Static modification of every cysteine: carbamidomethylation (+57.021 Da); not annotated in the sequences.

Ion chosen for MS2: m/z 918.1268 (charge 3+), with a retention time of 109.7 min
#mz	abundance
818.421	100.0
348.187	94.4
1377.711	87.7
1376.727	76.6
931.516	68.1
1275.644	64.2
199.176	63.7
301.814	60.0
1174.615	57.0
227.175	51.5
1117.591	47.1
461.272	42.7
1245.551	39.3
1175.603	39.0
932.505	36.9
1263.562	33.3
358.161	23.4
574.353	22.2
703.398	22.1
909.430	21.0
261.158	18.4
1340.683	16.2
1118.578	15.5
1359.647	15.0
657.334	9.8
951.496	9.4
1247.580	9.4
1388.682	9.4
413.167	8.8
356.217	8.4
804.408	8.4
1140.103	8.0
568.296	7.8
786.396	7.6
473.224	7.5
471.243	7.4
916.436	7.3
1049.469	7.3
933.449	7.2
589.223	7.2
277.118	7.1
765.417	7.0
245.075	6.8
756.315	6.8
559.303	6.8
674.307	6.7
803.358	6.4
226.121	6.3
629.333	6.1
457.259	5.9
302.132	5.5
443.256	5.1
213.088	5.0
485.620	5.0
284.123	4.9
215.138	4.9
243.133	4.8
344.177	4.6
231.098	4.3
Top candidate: LLETEAFEDNTITTGWLDELISNK
How sure: 0.99
Modified residues: none; Formula: C122H190N28O44; Theoretical neutral mass: 2751.3491 Da; Mass error: +3.4 ppm; Matched intensity: 67%; Bond coverage: 18 of 23; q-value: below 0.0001; Organism: Sordaria macrospora; Neutral mass: 2751.359 Da; Residues the ladder does not order: E5-A6, D9-T11, N23-K24
Interpreted peaks: {"261.158": "y(2)", "348.187": "y(3)", "461.272": "y(4)", "574.353": "y(5)", "703.398": "y(6)", "818.421": "y(7)", "931.516": "y(8)", "1117.591": "y(9)", "559.303": "y(9)^2+", "1174.615": "y(10)", "1275.644": "y(11)", "1376.727": "y(12)", "227.175": "b(2)", "356.217": "b(3)", "457.259": "b(4)", "657.334": "b(6)", "804.408": "b(7)", "933.449": "b(8)", "1263.562": "b(11)", "443.256": "y(4)-H2O", "629.333": "y(11)-H2O^2+", "568.296": "b(5)-H2O", "786.396": "b(7)-H2O", "1245.551": "b(11)-H2O", "1359.647": "b(12)-NH3", "213.088": "int(ET-H2O)", "215.138": "int(TI)", "231.098": "int(ET)", "243.133": "int(LE)", "245.075": "int(ED)", "277.118": "int(FE)", "284.123": "int(TEA-H2O)", "302.132": "int(TEA)", "358.161": "int(LDE)", "471.243": "int(LDEL)", "473.224": "int(LETE)"}

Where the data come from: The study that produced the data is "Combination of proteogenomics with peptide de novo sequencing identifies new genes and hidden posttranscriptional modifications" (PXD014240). The sample is from Sordaria macrospora. The sample: strain: R19027 (wild type); genotype: wild type; genome: PRJNA391581; material: mycelium; time: 7 days; medium: BMM liquid medium; method: trypsin digestion, pH 8. The peptides result from digestion with trypsin.